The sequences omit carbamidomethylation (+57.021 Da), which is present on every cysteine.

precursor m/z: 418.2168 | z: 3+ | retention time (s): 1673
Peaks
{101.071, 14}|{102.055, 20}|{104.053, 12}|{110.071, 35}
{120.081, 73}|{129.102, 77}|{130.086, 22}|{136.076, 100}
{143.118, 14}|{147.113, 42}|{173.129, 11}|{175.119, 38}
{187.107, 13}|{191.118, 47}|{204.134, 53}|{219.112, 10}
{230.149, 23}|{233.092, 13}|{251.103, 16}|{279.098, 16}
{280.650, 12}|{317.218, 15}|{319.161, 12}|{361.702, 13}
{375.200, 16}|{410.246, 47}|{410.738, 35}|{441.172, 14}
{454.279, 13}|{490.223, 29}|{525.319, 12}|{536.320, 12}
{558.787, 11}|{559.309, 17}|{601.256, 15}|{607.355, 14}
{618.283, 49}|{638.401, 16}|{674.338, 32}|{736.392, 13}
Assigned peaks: 147.11 (y1) | 536.32 (y4) | 607.36 (y5) | 736.39 (y6) | 129.10 (y1-H2O) | 130.09 (y1-NH3) | 490.22 (y8-NH3^2) | 120.08 (b2-H2O^2) | 101.07 (Q immonium) | 102.06 (E immonium) | 104.05 (M immonium)
Candidate: KQEMEAFNKK, highly likely, 90%
Modifications: none
Theoretical neutral mass: 1251.6282 Da
Error: +0.3 ppm
Bonds covered: 4 of 9
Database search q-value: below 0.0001
Protein: Spectrin beta chain (Sptbn2, Q68FG2)
Taxon: Mus musculus
Residues whose order the peaks leave open: K1-M4, F7-K9

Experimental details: The material is from Mus musculus. Sample conditions: genotype: wild type; material: forebrain; extract: integral membrane fraction (carbonate-extracted); time: adult. The peptides come from proteins digested with trypsin.